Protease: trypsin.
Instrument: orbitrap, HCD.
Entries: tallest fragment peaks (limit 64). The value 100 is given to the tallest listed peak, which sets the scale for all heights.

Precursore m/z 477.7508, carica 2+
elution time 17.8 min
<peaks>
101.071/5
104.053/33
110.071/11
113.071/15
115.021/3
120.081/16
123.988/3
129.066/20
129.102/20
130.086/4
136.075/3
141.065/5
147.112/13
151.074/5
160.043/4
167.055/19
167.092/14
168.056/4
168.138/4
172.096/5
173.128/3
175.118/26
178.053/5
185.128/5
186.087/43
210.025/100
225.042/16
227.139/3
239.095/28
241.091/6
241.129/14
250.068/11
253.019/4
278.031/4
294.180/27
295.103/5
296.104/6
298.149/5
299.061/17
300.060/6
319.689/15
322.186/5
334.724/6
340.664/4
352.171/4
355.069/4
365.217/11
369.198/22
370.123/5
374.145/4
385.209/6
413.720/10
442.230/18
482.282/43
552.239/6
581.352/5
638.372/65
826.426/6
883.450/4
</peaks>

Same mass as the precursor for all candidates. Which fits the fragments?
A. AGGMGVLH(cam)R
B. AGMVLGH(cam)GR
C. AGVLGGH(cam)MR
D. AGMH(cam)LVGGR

A, i.e. AGGMGVLH(cam)R. Matching the b and y ions to the spectrum gives 14 for A, 6 for B, 6 for C and 6 for D.

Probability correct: 0.90
Assigned peaks: a2 at 101.071; imm. M at 104.053; imm. H at 110.071; b2 at 129.066; y1 at 175.118; b3 at 186.087; y5++ at 319.689; y2-NH3 at 352.171; y2 at 369.198; b5 at 374.145; y6++ at 385.209; y7++ at 413.720; y8++ at 442.230; y3 at 482.282; y4 at 581.352; y5 at 638.372; y7 at 826.426; y8 at 883.450